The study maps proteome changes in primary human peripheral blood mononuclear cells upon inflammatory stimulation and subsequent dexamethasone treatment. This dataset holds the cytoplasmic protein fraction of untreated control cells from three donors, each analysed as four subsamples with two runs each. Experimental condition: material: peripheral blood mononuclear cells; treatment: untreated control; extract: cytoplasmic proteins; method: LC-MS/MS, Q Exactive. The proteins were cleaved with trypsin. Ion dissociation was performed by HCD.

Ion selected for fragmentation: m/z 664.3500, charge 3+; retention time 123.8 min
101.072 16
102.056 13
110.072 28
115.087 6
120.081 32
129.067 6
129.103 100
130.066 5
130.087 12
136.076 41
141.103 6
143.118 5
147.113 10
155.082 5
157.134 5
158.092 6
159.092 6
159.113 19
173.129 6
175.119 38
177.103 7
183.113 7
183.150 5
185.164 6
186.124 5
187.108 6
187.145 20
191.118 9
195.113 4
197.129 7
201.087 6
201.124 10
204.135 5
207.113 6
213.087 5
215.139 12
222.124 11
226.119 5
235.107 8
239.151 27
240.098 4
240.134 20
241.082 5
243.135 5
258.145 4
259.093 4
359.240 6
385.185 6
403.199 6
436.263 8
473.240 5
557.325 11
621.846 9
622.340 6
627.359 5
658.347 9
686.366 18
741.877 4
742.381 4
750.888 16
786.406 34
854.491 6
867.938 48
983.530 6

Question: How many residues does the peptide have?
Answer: Peptide length = 16 residues.

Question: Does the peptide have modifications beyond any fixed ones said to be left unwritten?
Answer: None.

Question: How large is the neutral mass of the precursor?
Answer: 1990.028 Da, calculated as (m/z − 1.00728) × 3.

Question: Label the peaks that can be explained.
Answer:
- y1 +R, 175.12
- y3 +AL, 359.24
- y7²⁺, 436.26
- y9²⁺ +LE, 557.33
- y10²⁺ +E, 621.85
- y11²⁺ +E, 686.37
- y12²⁺ +E, 750.89
- y13²⁺ +A, 786.41
- y14²⁺ +Y, 867.94
- y1-NH3, 158.09
- y5-NH3, 627.36
- y7-NH3, 854.49
- y8-NH3, 983.53
- y12-H2O²⁺, 741.88
- y12-NH3²⁺, 742.38
- b2-H2O, 239.15
- b2-NH3, 240.13
- b3-NH3, 403.20
- a1, 101.07
- p-H2O³⁺, 658.35
- int(AE), 201.09
- int(YA-CO), 207.11
- int(EL-CO), 215.14
- int(YA), 235.11
- int(EE-H2O), 241.08
- int(EL), 243.14
- int(EE), 259.09
- imm. E, 102.06
- imm. Y, 136.08

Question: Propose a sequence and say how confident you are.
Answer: QKYAEEELEQVREALR
Reliability: 90%
Close rivals: none close

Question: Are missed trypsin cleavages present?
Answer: The sequence shows 2: after K2 and R12.

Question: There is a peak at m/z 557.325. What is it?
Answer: m/z 557.325 = y9²⁺; the last 9 residues (LEQVREALR), charge 2+.

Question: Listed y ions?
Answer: y1, y3, y7, y9, y10, y11, y12, y13 and y14.